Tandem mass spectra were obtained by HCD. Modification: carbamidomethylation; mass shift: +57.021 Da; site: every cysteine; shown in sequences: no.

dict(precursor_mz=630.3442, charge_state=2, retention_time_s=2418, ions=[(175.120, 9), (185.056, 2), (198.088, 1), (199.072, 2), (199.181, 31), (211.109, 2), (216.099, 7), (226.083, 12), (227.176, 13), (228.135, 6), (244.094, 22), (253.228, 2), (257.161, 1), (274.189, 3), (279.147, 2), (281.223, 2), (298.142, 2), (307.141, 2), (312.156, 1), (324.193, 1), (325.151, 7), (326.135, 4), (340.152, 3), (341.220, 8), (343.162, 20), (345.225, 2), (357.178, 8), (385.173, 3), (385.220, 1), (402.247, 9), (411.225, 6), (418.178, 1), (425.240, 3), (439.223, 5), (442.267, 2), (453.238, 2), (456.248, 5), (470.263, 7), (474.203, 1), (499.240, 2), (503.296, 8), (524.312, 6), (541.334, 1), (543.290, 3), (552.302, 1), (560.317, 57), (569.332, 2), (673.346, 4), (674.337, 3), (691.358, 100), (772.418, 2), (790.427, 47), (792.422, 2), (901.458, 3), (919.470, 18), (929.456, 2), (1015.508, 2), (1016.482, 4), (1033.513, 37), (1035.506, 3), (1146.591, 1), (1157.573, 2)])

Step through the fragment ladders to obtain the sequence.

Neutral precursor mass: 1258.674 Da, from m/z 630.3442 at charge 2+.

y ladder (C-terminus first), start = water + proton (19.018):
y1 175.120: +156.102 = R
y2 274.189: +99.069 = V
y3 345.225: +71.036 = A
y4 402.247: +57.022 = G
y5 503.296: +101.049 = T
y6 560.317: +57.021 = G
y7 691.358: +131.041 = M
y8 790.427: +99.069 = V
y9 919.470: +129.043 = E
y10 1033.513: +114.043 = N
y11 1146.591: +113.078 = L/I
Whole peptide (MH+) minus the last y ion: 113.09 = L/I

b ions, from the N-terminus, starting at a proton (1.007):
b2 227.176: +226.169 = a mass that would fit L/I + L/I
b3 341.220: +114.044 = N
b4 470.263: +129.043 = E
b5 569.332: +99.069 = V

Record: peptide LLNEVMGTGAVR, matched; mass 1258.670 Da, calculated. Note that the steps do not separate L from I.

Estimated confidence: very high
Identified fragments: 175.120 y1, 198.088 internal-GTG-H2O, 199.181 a2, 216.099 internal-GTG, 226.083 internal-NE-H2O, 227.176 b2, 228.135 internal-LN, 244.094 internal-NE, 257.161 y2-NH3, 274.189 y2, 324.193 b3-NH3, 325.151 internal-NEV-H2O, 341.220 b3, 343.162 internal-NEV, 345.225 y3, 357.178 internal-LNE, 385.220 y4-NH3, 402.247 y4, 442.267 a4, 453.238 b4-NH3, 456.248 internal-LNEV, 470.263 b4, 474.203 internal-NEVM, 503.296 y5, 541.334 a5, 543.290 y6-NH3, 552.302 b5-NH3, 560.317 y6, 569.332 b5, 673.346 y7-H2O, 674.337 y7-NH3, 691.358 y7, 772.418 y8-H2O, 790.427 y8, 901.458 y9-H2O, 919.470 y9, 1015.508 y10-H2O, 1016.482 y10-NH3, 1033.513 y10, 1146.591 y11